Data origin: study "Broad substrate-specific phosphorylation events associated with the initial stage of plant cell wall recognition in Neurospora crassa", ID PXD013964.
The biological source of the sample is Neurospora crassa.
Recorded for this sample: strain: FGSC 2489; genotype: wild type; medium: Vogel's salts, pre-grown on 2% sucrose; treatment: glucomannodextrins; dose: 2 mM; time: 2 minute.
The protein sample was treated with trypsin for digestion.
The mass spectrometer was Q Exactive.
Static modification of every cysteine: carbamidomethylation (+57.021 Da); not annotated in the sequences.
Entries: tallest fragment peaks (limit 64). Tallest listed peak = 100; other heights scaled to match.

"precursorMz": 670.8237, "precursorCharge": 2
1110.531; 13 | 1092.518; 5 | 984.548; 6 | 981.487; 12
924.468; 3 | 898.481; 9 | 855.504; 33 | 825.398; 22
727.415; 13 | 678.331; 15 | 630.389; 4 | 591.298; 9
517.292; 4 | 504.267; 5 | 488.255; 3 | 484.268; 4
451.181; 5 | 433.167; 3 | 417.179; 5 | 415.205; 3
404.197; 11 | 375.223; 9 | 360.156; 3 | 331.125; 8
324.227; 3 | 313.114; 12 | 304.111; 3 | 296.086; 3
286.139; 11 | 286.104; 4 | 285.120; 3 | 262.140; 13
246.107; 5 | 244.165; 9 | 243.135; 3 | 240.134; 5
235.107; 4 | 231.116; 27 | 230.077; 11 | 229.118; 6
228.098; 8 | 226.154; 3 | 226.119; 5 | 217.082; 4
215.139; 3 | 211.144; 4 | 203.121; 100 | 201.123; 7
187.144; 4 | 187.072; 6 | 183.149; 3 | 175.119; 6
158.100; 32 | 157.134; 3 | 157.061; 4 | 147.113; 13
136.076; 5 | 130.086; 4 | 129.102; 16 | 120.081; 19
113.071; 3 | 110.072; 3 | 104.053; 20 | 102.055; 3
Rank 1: MVEGVFSSEIDK
Conf.: 99%
Mods: none; Elemental formula: C58H93N13O21S; Mass error: -0.1 ppm; Intensity explained: 63%; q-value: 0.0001; From protein: Importin subunit alpha (NCU01249, Q1K6K3); Location: 86-97; Protein's organism: Neurospora crassa; Precursor neutral mass: 1339.633 Da
Ions assigned: a2 (203.121), b2 (231.116), y7 (825.398), imm. M (104.053), imm. F (120.081), y1-H2O (129.102), y6 (678.331), y10 (1110.531), y2 (262.140), y1 (147.113), y9 (981.487), y7-H2O++ (404.197), internal-VEG (286.139), y5 (591.298), y3 (375.223), internal-VE-CO (201.123), internal-EG (187.072), internal-VE (229.118), b4 (417.179), y4 (504.267), internal-FSSE (451.181), y10-H2O (1092.518), internal-SE (217.082), internal-FS (235.107), internal-SSE-H2O (286.104), y1-NH3 (130.086), imm. E (102.055), internal-EI (243.135), internal-EI-CO (215.139), b3 (360.156), internal-SSE (304.111), y8 (924.468)